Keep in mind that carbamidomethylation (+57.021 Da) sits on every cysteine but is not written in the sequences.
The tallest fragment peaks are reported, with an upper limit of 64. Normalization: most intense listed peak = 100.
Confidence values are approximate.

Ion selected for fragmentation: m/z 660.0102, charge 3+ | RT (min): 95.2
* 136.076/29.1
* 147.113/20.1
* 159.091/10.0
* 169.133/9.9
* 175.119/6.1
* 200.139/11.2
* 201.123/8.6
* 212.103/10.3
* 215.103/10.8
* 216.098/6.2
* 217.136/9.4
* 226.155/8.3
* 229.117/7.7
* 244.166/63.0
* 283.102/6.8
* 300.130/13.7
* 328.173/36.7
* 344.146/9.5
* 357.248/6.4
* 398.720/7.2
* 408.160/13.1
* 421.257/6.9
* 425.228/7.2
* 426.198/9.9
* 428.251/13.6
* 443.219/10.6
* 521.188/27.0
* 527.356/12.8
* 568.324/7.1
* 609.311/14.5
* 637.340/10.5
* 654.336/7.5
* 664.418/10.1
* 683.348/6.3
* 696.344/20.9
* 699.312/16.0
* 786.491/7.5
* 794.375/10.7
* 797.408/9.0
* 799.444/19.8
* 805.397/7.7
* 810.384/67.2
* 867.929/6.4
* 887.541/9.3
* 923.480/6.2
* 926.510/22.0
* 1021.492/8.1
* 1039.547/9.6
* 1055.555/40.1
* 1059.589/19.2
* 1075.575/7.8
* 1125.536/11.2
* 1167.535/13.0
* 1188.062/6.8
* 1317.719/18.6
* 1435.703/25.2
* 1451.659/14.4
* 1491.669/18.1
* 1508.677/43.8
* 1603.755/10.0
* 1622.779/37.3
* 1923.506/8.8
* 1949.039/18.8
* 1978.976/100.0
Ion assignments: 147.113 is y1, 226.155 is y2-18, 244.166 is y2, 328.173 is b3, 357.248 is y3, 421.257 is internal HGLL, 425.228 is b4, 527.356 is y5, 609.311 is b6, 654.336 is p-17^3+, 664.418 is y6, 696.344 is b7, 810.384 is b8, 867.929 is b16^2+, 923.480 is b9, 926.510 is y8, 1055.555 is y9, 1167.535 is b11, 1451.659 is b13, 1491.669 is b14-17, 1508.677 is b14, 1603.755 is b15-18
ID: [Carbamyl]-RGAPPSSNIEDFHGLLPK - 0.85 or something unlisted - 0.15
Modified residues: carbamylation on the N-terminus | Molecular formula: C87H136N26O27 | Calculated monoisotopic mass: 1977.0068 Da | Precursor mass error: +1.0 ppm | Backbone bonds with an ion: 14 of 17 | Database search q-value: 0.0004 | Precursor neutral mass: 1977.009 Da

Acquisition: Sample species: Rattus norvegicus. Enzyme used for proteolysis: trypsin. Mass spectrometer: Q Exactive.